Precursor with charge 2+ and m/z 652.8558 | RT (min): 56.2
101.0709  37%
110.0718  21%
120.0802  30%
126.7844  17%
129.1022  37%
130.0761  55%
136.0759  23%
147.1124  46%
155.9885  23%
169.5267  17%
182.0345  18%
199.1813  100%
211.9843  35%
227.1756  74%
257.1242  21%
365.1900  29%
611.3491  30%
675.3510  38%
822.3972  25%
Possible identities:
- LLQQFPNVAM[Oxidation]K | 90%
Modified residues: oxidation on M10
Molecular formula: C59H97N15O16S
Share of listed intensity explained: 66%
Bonds covered: 4 of 10
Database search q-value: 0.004
Protein: Protein DltD (dltD, A0A0H2US53)
Position in protein: 167-177
Neutral mass: 1303.697 Da
Explained peaks: 199.1813: a2; 227.1756: b2; 147.1124: y1; 675.3510: y6; 129.1022: y1-18; 101.0709: immonium Q; 120.0802: immonium F; 611.3491: y6-64; 365.1900: y3; 257.1242: QQ internal

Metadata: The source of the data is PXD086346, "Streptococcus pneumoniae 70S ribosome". Biological source: Streptococcus pneumoniae TIGR4. Conditions of this sample: strain: TIGR4; material: purified 70S ribosome; genotype: wild type; extract: in-gel trypsin digest, three gel slices. Proteins were cut into peptides with trypsin. Spectra were acquired on Q Exactive HF.